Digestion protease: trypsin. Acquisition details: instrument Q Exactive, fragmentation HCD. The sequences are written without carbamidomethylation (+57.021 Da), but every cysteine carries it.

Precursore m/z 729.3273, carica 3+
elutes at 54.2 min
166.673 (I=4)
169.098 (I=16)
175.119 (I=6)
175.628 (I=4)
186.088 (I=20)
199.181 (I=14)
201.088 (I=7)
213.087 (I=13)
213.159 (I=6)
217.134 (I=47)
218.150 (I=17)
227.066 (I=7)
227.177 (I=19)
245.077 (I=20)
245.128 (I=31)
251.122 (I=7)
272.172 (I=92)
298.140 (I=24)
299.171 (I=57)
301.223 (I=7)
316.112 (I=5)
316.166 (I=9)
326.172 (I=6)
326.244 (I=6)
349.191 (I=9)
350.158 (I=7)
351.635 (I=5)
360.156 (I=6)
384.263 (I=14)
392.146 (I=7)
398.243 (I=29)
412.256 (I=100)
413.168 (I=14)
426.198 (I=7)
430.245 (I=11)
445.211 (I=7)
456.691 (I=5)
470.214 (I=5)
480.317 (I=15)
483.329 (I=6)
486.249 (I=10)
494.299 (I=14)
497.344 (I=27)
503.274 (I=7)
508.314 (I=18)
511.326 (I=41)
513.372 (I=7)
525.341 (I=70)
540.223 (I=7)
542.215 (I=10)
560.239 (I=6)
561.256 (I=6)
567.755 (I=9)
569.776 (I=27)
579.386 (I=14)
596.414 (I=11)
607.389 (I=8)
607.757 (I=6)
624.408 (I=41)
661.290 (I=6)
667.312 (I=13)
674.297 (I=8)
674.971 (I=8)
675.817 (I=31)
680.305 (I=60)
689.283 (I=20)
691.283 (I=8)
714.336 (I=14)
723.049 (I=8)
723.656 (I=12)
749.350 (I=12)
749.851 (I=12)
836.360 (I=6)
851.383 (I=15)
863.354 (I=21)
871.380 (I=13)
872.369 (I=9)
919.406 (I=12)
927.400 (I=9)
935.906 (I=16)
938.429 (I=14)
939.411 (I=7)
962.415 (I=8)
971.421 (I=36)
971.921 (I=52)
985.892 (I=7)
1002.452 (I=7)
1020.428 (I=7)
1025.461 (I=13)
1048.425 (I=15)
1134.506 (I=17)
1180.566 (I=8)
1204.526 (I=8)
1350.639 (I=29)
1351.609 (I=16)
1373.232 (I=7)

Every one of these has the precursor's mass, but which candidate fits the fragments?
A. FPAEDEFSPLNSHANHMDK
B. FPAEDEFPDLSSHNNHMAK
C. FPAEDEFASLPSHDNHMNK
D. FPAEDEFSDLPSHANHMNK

B (FPAEDEFPDLSSHNNHMAK). How many b and y ions match? 15 for A, 24 for B, 13 for C and 17 for D.

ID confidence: 0.99
Peak annotations:
218.15 → y2 +AK
349.19 → y3 +M
486.25 → y4 +H
714.34 → y6 +NN
851.38 → y7 +H
426.20 → y7^2+
938.43 → y8 +S
1025.46 → y9 +S
569.78 → y10^2+ +L
1350.64 → y12 +PD
675.82 → y12^2+
749.35 → y13^2+ +F
871.38 → y15^2+ +DE
935.91 → y16^2+ +E
971.42 → y17^2+ +A
680.31 → y18^3+ +P
245.13 → b2 +FP
316.17 → b3 +A
445.21 → b4 +E
560.24 → b5 +D
689.28 → b6 +E
836.36 → b7 +F
1048.43 → b9 +PD
919.41 → b16^2+
1020.43 → b18^2+ +MA
561.26 → y10-NH3^2+
667.31 → y12-NH3^2+
927.40 → y16-NH3^2+
962.42 → y17-H2O^2+
542.22 → b5-H2O
217.13 → a2
723.66 → parent-NH3^3+
298.14 → internal PAE
316.11 → internal AED
326.17 → internal PDL
360.16 → internal FPD
392.15 → internal DEF
413.17 → internal PAED
749.85 → y13^2+ isotope
971.92 → y17^2+ isotope